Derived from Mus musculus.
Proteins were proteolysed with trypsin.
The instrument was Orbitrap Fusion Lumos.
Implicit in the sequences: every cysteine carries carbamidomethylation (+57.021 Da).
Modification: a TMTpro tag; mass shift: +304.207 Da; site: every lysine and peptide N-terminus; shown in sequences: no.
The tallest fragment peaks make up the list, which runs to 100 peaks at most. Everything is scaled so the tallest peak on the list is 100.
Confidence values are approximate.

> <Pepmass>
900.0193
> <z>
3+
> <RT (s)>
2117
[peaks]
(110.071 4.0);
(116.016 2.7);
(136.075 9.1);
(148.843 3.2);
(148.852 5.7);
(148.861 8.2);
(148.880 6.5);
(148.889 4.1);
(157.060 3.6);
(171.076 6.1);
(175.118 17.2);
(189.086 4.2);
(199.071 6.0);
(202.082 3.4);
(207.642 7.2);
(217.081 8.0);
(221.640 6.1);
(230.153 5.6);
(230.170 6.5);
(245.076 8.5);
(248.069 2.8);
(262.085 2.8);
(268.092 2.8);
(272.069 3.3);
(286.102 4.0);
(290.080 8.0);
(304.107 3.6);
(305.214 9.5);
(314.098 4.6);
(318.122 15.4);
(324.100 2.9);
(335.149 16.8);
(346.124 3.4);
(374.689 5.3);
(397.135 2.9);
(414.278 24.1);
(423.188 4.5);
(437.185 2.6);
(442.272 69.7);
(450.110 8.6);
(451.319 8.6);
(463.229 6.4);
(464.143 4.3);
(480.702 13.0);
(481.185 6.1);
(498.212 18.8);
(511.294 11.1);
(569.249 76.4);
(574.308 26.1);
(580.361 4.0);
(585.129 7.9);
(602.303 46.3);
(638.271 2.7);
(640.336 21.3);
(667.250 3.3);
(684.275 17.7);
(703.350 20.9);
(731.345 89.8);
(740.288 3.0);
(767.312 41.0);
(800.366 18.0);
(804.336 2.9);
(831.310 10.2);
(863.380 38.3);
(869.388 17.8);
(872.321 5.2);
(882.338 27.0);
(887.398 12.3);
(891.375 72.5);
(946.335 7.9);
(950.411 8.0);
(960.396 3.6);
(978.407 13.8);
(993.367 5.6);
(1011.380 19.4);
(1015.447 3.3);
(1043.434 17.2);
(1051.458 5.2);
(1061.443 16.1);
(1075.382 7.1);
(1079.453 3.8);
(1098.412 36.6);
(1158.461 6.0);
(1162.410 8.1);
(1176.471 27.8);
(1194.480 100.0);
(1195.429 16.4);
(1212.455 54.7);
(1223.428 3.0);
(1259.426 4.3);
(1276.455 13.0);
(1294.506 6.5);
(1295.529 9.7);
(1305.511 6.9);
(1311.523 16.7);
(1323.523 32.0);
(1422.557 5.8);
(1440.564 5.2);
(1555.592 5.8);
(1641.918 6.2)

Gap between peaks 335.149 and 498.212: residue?
They sit 163.063 apart, and that matches tyrosine (Y) (residue mass 163.063).

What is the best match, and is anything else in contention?
HCECSTDEVNSEDM(+15.99)DAYCR
Confidence: 99%
Next best: none

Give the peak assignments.
  110.071 imm. H
  136.075 imm. Y
  171.076 ST-H2O internal
  175.118 y1
  189.086 ST internal
  199.071 TD-H2O internal
  202.082 NS internal
  217.081 TD internal
  221.640 b1 2+
  245.076 DE internal
  248.069 CS internal
  262.085 CE-CO internal
  272.069 CE-H2O internal
  290.080 CE internal
  305.214 cleaved tag
  318.122 y2-NH3
  324.100 YC internal
  335.149 y2
  346.124 TDE internal
  414.278 a1
  437.185 b4-H2O 2+
  442.272 b1
  450.110 CEC internal
  464.143 CSTD internal
  480.702 b5-H2O 2+
  481.185 y3-NH3
  498.212 y3
  569.249 y4
  574.308 a2
  602.303 b2
  667.250 y5-NH3
  684.275 y5
  703.350 a3
  731.345 b3
  767.312 y6-CH4SO
  831.310 y6
  863.380 a4
  882.338 y7-CH4SO
  891.375 b4
  946.335 y7
  950.411 a5
  960.396 b5-H2O
  978.407 b5
  1011.380 y8-CH4SO
  1051.458 a6
  1061.443 b6-H2O
  1075.382 y8
  1079.453 b6
  1098.412 y9-CH4SO
  1162.410 y9
  1176.471 b7-H2O
  1194.480 b7
  1212.455 y10-CH4SO
  1259.426 y10-NH3
  1276.455 y10
  1295.529 a8
  1305.511 b8-H2O
  1311.523 y11-CH4SO
  1323.523 b8
  1440.564 y12-CH4SO
  1555.592 y13-CH4SO

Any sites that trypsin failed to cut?
Zero.

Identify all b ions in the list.
b1, b2, b3, b4, b5, b6, b7 and b8.